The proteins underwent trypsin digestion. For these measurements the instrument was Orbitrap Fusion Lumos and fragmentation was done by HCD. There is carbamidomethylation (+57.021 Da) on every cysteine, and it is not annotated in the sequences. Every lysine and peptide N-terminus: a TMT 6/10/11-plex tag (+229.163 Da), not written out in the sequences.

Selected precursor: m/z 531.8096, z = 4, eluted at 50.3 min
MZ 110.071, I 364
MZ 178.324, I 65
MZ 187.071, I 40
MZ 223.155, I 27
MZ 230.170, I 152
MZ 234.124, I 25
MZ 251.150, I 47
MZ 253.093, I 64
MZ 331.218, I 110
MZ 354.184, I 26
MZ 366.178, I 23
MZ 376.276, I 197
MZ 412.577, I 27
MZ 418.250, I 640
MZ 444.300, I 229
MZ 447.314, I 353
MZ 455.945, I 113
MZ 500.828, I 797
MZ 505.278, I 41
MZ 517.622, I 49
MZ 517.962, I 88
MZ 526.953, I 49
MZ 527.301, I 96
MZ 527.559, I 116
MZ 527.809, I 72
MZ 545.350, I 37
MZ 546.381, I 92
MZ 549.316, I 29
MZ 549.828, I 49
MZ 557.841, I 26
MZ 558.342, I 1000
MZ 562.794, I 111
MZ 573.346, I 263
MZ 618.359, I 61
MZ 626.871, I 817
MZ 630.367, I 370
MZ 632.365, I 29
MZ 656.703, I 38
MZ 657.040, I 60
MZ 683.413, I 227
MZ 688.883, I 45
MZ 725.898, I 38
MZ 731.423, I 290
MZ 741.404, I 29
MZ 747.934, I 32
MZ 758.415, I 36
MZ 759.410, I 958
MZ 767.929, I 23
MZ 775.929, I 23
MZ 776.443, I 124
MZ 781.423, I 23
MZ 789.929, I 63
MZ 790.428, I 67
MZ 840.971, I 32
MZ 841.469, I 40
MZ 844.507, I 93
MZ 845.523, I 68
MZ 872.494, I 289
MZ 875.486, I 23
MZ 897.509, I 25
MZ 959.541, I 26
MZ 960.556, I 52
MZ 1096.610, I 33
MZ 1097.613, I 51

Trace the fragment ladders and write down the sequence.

With m/z 531.8096 and charge 4+, the precursor has a neutral mass of 2123.209 Da.

y series, reading in from the C-terminus, initial value water plus a proton (19.018):
y1 376.276: +357.258 = K(+229.16)
y2 447.314: +71.038 = A
y3 546.381: +99.067 = V
MH+ exceeds the last y ion by 1577.84, corresponding to unidentified residues

Beginning at a proton (1.007), read the b ions from the N-terminus:
b1 331.218: +330.211 = T with the terminal +229.16
b2 444.300: +113.082 = L/I
b3 573.346: +129.046 = E
b4 630.367: +57.021 = G
b5 759.410: +129.043 = E
b6 872.494: +113.084 = L/I

Between the cleavages of b 872.494 and y 546.381, by the precursor mass: 706.35 = unidentified residues

From these steps alone: TLEGEL{706.35}VAK. Mass does not tell L from I, so L stands for either.

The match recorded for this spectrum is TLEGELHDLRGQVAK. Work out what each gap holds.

- HDLRGQ: calculated 706.351, observed 706.35
Total: 2123.210 Da calculated, 2123.209 Da from the precursor.

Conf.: secure, 99%
Labelled peaks:
| m/z | ion |
|---|---|
| 110.071 | imm(H) |
| 187.071 | EG internal |
| 223.155 | LH-CO internal |
| 230.170 | cleaved tag |
| 251.150 | LH internal |
| 253.093 | HD internal |
| 331.218 | b1 |
| 366.178 | LHD internal |
| 376.276 | y1 |
| 418.250 | y9³⁺ |
| 444.300 | b2 |
| 447.314 | y2 |
| 455.945 | y10³⁺ |
| 500.828 | y7²⁺ |
| 505.278 | b7²⁺ |
| 517.962 | y12³⁺ |
| 526.953 | b12³⁺ |
| 527.559 | precursor-NH3⁴⁺ |
| 527.809 | precursor-NH3⁴⁺ iso1 |
| 545.350 | a3 |
| 546.381 | y3 |
| 549.828 | y8-NH3²⁺ |
| 558.342 | y8²⁺ |
| 562.794 | b8²⁺ |
| 573.346 | b3 |
| 618.359 | y9-NH3²⁺ |
| 626.871 | y9²⁺ |
| 630.367 | b4 |
| 683.413 | y10²⁺ |
| 725.898 | b11²⁺ |
| 741.404 | b5-H2O |
| 747.934 | y11²⁺ |
| 759.410 | b5 |
| 767.929 | y12-NH3²⁺ |
| 776.443 | y12²⁺ |
| 789.929 | b12²⁺ |
| 790.428 | b12²⁺ iso1 |
| 840.971 | y13²⁺ |
| 841.469 | y13²⁺ iso1 |
| 872.494 | b6 |
| 897.509 | y14²⁺ |